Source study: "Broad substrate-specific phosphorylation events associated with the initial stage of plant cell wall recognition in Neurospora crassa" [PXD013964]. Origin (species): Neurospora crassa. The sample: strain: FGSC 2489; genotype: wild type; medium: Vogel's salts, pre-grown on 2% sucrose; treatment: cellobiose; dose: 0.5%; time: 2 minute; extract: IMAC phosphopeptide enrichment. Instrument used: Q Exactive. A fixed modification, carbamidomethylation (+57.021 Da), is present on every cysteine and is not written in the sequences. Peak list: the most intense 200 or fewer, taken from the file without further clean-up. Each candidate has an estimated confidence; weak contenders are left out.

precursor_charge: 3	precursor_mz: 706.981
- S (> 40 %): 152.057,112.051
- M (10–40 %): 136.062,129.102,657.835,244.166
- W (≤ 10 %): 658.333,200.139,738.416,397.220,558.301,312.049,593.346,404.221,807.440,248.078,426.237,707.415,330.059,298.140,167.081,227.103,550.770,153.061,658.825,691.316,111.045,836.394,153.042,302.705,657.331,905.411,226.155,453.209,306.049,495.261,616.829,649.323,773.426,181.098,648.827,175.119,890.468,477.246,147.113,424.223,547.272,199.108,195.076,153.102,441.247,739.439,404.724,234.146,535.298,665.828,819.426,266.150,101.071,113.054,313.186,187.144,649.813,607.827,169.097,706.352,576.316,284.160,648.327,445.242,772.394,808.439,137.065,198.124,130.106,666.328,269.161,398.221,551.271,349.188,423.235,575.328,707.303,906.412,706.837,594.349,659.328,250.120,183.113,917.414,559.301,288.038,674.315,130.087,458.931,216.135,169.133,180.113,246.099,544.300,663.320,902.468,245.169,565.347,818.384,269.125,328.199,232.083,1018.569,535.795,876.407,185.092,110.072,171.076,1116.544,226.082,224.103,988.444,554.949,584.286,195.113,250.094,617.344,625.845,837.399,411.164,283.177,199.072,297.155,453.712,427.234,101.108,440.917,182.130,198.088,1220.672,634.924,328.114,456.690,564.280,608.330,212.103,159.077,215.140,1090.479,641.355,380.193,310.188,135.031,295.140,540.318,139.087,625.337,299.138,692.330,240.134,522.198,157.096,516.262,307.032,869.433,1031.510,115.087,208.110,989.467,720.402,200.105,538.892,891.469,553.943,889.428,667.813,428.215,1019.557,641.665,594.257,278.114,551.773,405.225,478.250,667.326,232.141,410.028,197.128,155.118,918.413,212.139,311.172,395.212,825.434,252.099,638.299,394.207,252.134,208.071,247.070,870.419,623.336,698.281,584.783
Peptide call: KAQS[Phospho]PVPEAKS[Phospho]PTVQS[Phospho]PK
Chance of being right: 90%
Alternatives: KAQS[Phospho]PVPEAKS[Phospho]PT[Phospho]VQSPK (10%)
Same sequence; the site is what is uncertain.
PTMs: phosphorylation on S4, phosphorylation on S11 and phosphorylation on S16 | Theoretical neutral mass: 2117.9201 Da | Matched intensity: 23%
Peaks accounted for, taking the likeliest candidate:
- 147.113: y1
- 244.166: y2
- 411.164: y3
- 836.394: y7
- 200.139: b2
- 328.199: b3
- 691.316: b6
- 917.414: b8
- 988.444: b9
- 1116.544: b10
- 129.102: y1-H2O
- 130.087: y1-NH3
- 226.155: y2-H2O
- 313.186: y3-H3PO4
- 157.096: y3-H3PO4^2+
- 441.247: y4-H3PO4
- 522.198: y4-NH3
- 540.318: y5-H3PO4
- 738.416: y7-H3PO4
- 818.384: y7-H2O
- 905.411: y8-H3PO4
- 453.209: y8-H3PO4^2+
- 665.828: y12-H3PO4^2+
- 182.130: b2-H2O
- 183.113: b2-NH3
- 310.188: b3-H2O
- 311.172: b3-NH3
- 397.220: b4-H3PO4
- 593.346: b6-H3PO4
- 890.468: b9-H3PO4
- 1018.569: b10-H3PO4
- 101.108: a1
- 663.320: a6
- 889.428: a8
- 101.071: Q immonium
- 130.106: y1-H2O isotope
- 245.169: y2 isotope
- 398.221: b4-H3PO4 isotope
- 453.712: y8-H3PO4^2+ isotope
- 594.349: b6-H3PO4 isotope
- 666.328: y12-H3PO4^2+ isotope
- 692.330: b6 isotope
- 837.399: y7 isotope
- 891.469: b9-H3PO4 isotope
- 906.412: y8-H3PO4 isotope
- 918.413: b8 isotope
- 1019.557: b10-H3PO4 isotope